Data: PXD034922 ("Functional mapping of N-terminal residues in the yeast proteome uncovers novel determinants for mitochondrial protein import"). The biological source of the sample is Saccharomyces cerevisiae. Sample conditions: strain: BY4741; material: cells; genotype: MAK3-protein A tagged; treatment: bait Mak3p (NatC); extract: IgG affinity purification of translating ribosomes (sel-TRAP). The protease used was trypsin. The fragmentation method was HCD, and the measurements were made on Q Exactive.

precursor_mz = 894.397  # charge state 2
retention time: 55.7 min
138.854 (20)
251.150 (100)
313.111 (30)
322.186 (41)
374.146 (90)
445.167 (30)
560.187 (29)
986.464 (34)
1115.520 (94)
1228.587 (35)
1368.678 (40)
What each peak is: {"internal-IH": 251.150, "b3-H2O": 313.111, "internal-AIH": 322.186, "y3": 374.146, "b4": 445.167, "b5": 560.187, "y9": 986.464, "y10": 1115.520, "y11": 1228.587}
Plausible peptides: {"DSQNDIESNINAIHSM": "very likely, 90%"}
Calculated mass: 1786.7792 Da
Explained intensity: 89%
Bond coverage: 5 of 15
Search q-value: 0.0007
From protein: N-alpha-acetyltransferase 35, NatC auxiliary subunit (MAK10, Q02197)
Measured neutral mass: 1786.779 Da
Termini: one end was not made by the enzyme
Order not shown by the fragments: D1-N4, S8-I13, H14-M16